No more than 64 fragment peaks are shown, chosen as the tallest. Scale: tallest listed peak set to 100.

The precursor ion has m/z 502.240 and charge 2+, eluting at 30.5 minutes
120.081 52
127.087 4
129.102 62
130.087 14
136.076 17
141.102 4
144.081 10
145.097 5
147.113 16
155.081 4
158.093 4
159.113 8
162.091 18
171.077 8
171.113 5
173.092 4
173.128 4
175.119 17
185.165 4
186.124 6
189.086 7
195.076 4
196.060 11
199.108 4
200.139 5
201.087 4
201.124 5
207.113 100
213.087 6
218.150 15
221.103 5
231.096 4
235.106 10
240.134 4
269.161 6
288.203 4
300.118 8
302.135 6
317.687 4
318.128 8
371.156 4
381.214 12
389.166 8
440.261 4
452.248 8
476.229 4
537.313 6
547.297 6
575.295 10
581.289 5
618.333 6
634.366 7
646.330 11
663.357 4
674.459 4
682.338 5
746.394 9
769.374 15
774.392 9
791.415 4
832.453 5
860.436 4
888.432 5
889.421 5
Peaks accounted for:
- 147.11: y1
- 218.15: y2
- 381.21: y3
- 452.25: y4
- 581.29: y5
- 682.34: y6
- 769.37: y7
- 235.11: b2
- 129.10: y1-H2O
- 130.09: y1-NH3
- 200.14: y2-H2O
- 201.12: y2-NH3
- 207.11: a2
- 171.08: int. ST-H2O
- 173.09: int. EA-CO
- 189.09: int. ST
- 201.09: int. EA
- 213.09: int. TE-H2O
- 231.10: int. TE
- 300.12: int. STE-H2O
- 302.14: int. TEA
- 318.13: int. STE
- 389.17: int. STEA
- 120.08: immonium F
- 136.08: immonium Y
Peptide: SFSTEAYAK
Conf.: firm, 99%
PTMs: none; Molecular formula: C45H66N10O16; Calculated monoisotopic mass: 1002.4658 Da; Bonds covered: 7 of 8; Neutral mass: 1002.465 Da
Probably mixed in: GRDFVAQNP, charge 2, m/z 502.25; its peaks: b5 575.30, b6 646.33, b7 774.39, b8 888.43

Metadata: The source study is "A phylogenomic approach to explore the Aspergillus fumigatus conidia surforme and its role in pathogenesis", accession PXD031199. Sample details: material: conidial surface peptides (trypsin shaving); medium: potato dextrose agar. The protein sample was treated with trypsin for digestion. Run on Q Exactive HF.